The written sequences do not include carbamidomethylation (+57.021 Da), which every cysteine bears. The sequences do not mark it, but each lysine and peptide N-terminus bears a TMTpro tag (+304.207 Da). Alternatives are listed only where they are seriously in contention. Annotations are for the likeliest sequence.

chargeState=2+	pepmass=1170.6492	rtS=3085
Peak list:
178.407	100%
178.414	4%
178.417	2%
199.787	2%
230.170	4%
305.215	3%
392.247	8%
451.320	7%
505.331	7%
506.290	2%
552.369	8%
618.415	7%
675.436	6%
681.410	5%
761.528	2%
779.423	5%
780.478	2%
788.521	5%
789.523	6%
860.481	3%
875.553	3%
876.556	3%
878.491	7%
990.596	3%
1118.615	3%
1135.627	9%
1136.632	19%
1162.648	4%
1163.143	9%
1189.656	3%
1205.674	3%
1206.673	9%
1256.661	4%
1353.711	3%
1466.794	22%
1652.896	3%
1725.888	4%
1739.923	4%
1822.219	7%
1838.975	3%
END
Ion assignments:
451.320,y1+ +K
552.369,y2+ +T
681.410,y3+ +E
780.478,y4+ +V
1135.627,y8+
392.247,b1+ +S
505.331,b2+ +L
618.415,b3+ +L
675.436,b4+ +G
788.521,b5+ +L
875.553,b6+ +S
1205.674,b9+ +NSE
305.215,whole tag
Proposed peptides: {"SLLGLSNSEPNGSVETK": "99%"}
Formula: C88[13C]14H172N22[15N]4O35 | Calculated mass: 2339.2829 Da | Precursor mass error: +0.4 ppm | Bond coverage: 11 of 16 | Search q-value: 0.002 | Organism: Homo sapiens

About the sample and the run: Taxonomy: Homo sapiens. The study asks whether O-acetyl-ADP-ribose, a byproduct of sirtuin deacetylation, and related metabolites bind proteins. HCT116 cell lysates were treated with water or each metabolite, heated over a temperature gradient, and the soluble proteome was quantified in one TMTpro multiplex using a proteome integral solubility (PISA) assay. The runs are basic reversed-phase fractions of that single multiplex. Sample conditions: strain: HCT116; material: cell lysate; extract: soluble fraction after 48-58 °C heat gradient; multiplexed treatments: water control, O-acetyl-ADP-ribose, ADP-ribose, nicotinamide, NAD, AMP (1 mM each). The proteins underwent trypsin digestion. Instrument and fragmentation method: Orbitrap Fusion Lumos, HCD.